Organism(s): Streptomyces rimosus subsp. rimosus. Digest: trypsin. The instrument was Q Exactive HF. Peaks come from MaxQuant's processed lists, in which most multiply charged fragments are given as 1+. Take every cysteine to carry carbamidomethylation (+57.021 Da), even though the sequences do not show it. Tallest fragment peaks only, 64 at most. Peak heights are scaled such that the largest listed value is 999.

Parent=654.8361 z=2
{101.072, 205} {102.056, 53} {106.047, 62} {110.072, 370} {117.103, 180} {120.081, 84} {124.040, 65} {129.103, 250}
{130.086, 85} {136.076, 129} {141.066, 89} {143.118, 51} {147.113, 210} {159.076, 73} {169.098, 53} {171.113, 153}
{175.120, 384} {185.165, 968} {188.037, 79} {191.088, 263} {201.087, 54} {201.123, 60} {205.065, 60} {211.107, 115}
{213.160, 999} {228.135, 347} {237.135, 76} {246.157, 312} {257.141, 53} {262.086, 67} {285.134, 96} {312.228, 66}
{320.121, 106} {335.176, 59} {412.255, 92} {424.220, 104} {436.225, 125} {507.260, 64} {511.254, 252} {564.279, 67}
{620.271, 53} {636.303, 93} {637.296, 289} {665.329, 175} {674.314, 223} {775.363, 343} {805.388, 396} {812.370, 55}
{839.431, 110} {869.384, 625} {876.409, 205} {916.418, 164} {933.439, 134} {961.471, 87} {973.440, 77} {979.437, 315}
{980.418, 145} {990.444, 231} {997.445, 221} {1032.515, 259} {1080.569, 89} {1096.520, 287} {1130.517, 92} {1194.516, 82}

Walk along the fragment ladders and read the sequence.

Neutral mass 1307.658 Da (precursor m/z 654.8361, 2+).

For the y series, read from the C-terminus and start from water plus a proton (19.018):
y1 147.113: +128.095 = K
y3 335.176: +188.063 = maybe G + M, or S + T; order not shown
y4 436.225: +101.049 = T
y5 507.260: +71.035 = A
y6 564.279: +57.019 = G
y7 665.329: +101.050 = T
y8 812.370: +147.041 = M(+15.99)
y9 869.384: +57.014 = G
y10 997.445: +128.061 = Q
y11 1096.520: +99.075 = V
What remains between the final y ion and the whole peptide (MH+)? 212.14 = maybe L/I + V; order not shown

b ladder, starting at 1.007 for a proton, read from the N-terminus:
b2 213.160: +212.153 = maybe L/I + V; order not shown
b3 312.228: +99.068 = V

That gives [212.153]VQGM(ox)TGAT[188.063]K; these steps do not settle the rest.

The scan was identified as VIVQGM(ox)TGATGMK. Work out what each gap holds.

- VI: calculated 212.152, observed 212.153
- GM: calculated 188.062, observed 188.063
The whole peptide comes to 1307.658 Da, against 1307.658 measured.

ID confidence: very strong, 99%
Peak identities:
mz,ion
147.113,y1
335.176,y3
436.225,y4
507.260,y5
564.279,y6
665.329,y7
812.370,y8
869.384,y9
997.445,y10
1096.520,y11
213.160,b2
312.228,b3
129.103,y1-H2O
130.086,y1-NH3
805.388,y9-CH4SO
979.437,y10-H2O
980.418,y10-NH3
1032.515,y11-CH4SO
185.165,a2
101.072,Q immonium